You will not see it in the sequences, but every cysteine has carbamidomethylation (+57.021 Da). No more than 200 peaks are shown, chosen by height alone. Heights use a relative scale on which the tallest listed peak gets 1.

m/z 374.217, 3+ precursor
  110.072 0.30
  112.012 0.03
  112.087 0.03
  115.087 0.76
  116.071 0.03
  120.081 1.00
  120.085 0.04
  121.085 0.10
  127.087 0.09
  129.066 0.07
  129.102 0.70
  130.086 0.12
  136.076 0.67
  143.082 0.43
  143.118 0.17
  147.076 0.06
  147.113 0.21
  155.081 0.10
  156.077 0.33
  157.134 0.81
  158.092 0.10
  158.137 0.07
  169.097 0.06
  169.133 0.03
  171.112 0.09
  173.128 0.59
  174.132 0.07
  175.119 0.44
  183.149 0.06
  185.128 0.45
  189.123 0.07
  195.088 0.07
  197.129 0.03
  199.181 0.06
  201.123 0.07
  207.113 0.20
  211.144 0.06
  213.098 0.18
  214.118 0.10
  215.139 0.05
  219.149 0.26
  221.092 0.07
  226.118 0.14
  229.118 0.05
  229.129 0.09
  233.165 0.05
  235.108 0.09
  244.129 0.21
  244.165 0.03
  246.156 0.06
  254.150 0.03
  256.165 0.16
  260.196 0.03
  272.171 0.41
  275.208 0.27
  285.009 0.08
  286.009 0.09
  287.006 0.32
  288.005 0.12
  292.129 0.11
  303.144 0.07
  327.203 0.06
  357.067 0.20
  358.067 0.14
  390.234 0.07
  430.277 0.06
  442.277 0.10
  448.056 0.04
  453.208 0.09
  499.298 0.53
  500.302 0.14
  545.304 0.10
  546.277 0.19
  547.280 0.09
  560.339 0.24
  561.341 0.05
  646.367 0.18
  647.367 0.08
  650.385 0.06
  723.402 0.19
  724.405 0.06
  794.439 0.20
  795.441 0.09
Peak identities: 147.113 is y1, 275.208 is y2, 390.234 is y3, 560.339 is y5, 723.402 is y6, 794.439 is y7, 143.082 is b2, 214.118 is b3, 327.203 is b4, 129.102 is y1-H2O, 130.086 is y1-NH3, 115.087 is a2, 256.165 is internal AAL, 292.129 is internal AYG, 136.076 is imm(Y), 561.341 is y5 13C, 724.405 is y6 13C, 795.441 is y7 13C
Plausible peptides:
* AAALAYGLDKK	0.99
Modified residues: none
Chemical formula: C51H85N13O15
Backbone bonds with an ion: 8 of 10
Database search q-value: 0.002
Order not fixed by the main ion series: G7-L8

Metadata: Species: Synechococcus elongatus PCC 7942 = FACHB-805. The sample: strain: PCC 7942; material: isolated thylakoid membranes; genotype: wild type; medium: BG11; treatment: growth light (40 µmol photons m-2 s-1); time: 14 days. Digestion protease: trypsin. Spectra were acquired on Q Exactive.